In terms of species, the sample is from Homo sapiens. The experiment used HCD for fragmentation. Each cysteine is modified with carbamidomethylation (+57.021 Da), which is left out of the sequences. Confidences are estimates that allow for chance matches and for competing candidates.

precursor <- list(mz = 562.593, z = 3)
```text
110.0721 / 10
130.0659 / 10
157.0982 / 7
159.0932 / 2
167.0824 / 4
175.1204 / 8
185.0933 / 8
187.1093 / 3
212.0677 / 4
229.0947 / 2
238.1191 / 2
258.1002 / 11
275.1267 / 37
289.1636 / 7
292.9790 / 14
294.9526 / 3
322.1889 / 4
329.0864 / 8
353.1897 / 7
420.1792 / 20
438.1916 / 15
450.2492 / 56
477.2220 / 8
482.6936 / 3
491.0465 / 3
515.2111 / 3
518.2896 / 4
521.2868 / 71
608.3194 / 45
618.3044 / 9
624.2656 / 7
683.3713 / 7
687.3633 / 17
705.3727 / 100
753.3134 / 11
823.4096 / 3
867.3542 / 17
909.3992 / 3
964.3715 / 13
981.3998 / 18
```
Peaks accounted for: 175.12 = y1+ +R; 322.19 = y2+ +F; 450.25 = y4+ +GA; 521.29 = y5+ +A; 608.32 = y6+ +S; 705.37 = y7+ +P; 353.19 = y7++; 275.13 = b2+ +HH; 438.19 = b3+ +Y; 624.27 = b4+ +W; 753.31 = b5+ +E; 867.35 = b6+ +N; 981.40 = b7+ +N; 687.36 = y7-H2O+; 420.18 = b3-H2O+; 964.37 = b7-NH3+; 482.69 = b7-NH3++; 157.10 = int PS-CO; 167.08 = int PS-H2O; 185.09 = int PS; 229.09 = int NN; 110.07 = imm(H); 159.09 = imm(W)
Top candidate: HHYWENNPSAGAFR - high
Elemental formula: C76H100N24O21 | Intensity explained: 83% | Taxon: Homo sapiens | Stretches of unproven order: G11-A12